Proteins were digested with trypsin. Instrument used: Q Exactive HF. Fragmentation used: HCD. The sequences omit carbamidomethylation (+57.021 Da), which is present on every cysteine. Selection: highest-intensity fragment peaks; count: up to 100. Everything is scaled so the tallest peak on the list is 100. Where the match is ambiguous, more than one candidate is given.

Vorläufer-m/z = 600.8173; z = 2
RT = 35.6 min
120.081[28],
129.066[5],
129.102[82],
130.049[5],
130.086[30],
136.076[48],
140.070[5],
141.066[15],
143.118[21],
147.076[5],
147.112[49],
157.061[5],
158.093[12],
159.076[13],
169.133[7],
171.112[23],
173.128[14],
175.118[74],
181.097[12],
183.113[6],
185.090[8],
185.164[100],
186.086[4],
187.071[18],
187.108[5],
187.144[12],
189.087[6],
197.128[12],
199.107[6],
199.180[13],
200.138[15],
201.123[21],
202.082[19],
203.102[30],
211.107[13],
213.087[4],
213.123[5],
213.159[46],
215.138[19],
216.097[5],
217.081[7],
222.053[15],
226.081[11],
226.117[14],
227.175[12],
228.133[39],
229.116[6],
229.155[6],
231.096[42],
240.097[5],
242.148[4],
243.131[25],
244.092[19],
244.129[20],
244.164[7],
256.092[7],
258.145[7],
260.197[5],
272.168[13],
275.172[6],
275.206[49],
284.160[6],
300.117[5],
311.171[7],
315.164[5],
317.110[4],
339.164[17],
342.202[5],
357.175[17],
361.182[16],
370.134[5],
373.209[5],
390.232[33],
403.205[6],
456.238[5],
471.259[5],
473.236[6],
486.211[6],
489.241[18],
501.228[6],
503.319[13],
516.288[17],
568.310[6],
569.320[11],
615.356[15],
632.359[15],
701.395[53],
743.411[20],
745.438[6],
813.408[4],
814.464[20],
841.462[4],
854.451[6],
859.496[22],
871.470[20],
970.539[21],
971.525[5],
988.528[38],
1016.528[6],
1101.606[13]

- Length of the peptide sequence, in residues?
  Number of residues: 10.

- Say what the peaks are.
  [(175.118, "y1 +R"), (403.205, "y3 +NN"), (516.288, "y4 +L"), (615.356, "y5 +V"), (743.411, "y6 +Q"), (871.470, "y7 +Q"), (970.539, "y8 +V"), (231.096, "b2 +TE"), (158.093, "y1-NH3"), (854.451, "y7-NH3"), (213.087, "b2-H2O"), (203.102, "a2")]

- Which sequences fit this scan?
  TEVQQVLNNR (near certain)

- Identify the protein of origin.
  Centromere-associated protein E (Cenpe, Q6RT24), residues 2091 to 2100.

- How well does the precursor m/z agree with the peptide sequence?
  The deviation from the calculated m/z of 600.8202 is -4.8 ppm.